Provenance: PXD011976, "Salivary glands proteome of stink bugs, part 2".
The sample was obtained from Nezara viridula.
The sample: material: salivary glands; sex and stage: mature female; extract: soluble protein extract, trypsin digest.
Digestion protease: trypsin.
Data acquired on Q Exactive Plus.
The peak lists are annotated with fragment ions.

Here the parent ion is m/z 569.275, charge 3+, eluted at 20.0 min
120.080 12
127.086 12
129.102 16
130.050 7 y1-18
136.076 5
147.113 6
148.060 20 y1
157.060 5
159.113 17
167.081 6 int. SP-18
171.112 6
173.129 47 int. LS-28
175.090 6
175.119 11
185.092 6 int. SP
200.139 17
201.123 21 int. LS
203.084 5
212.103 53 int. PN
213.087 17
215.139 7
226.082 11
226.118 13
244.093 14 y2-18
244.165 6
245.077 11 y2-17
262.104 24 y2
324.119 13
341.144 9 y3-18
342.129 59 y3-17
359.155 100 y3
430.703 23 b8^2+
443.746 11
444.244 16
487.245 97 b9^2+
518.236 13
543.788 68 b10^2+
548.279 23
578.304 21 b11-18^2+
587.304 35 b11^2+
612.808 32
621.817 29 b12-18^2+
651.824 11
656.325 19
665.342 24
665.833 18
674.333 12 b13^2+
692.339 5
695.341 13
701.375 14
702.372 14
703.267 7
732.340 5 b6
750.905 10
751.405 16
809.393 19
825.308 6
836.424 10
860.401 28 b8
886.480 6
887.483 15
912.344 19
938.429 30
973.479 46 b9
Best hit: HPRPEDGALLSSSPNE
Match confidence: 99%
Formula: C71H112N22O27; Theoretical neutral mass: 1704.8067 Da; Intensity explained: 58%; Bonds covered: 8 of 15; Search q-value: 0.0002; From protein: Cytochrome b561 domain-containing protein (NEZAVI_LOCUS8498, A0A9P0HBR8); Location: 223-238; Precursor neutral mass: 1704.803 Da; Stretches of unproven order: H1-D6, G7-A8